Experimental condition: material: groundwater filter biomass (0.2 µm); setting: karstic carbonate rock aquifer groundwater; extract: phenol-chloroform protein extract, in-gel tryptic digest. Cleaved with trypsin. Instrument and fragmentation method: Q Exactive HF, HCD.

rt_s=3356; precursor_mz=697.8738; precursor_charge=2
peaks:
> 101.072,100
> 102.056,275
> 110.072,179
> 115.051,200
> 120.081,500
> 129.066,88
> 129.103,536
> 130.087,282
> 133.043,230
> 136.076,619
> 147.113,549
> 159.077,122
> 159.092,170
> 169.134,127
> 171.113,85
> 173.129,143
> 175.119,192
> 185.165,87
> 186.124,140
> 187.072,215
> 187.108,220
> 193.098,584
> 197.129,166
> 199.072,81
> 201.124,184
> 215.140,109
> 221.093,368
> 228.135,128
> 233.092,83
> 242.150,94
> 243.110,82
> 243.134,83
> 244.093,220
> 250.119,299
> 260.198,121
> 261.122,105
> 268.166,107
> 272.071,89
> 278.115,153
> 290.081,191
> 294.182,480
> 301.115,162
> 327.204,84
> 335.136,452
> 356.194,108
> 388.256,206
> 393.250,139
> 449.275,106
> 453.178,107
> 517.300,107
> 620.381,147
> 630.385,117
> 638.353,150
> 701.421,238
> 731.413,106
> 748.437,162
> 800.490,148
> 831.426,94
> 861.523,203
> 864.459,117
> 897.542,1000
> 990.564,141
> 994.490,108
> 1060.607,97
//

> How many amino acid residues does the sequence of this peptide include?
Number of residues: 13.

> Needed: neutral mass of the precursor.
First m/z − 1.00728, then × 2: 1393.733 Da.

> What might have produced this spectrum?
GYNYPVALEGALK (0.99)

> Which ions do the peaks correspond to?
147.11 (y1); 260.20 (y2); 388.26 (y4); 517.30 (y5); 630.39 (y6); 701.42 (y7); 800.49 (y8); 897.54 (y9); 449.28 (y9^2); 1060.61 (y10); 221.09 (b2); 335.14 (b3); 129.10 (y1-18); 130.09 (y1-17); 193.10 (a2); 242.15 (int. GAL); 268.17 (int. PVA); 102.06 (imm. E); 136.08 (imm. Y)

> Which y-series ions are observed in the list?
y1, y2, y4, y5, y6, y7, y8, y9 and y10.

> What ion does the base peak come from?
m/z 897.542 is due to y9, that is, the last 9 residues (PVALEGALK), charge 1+.

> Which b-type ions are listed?
b2 and b3.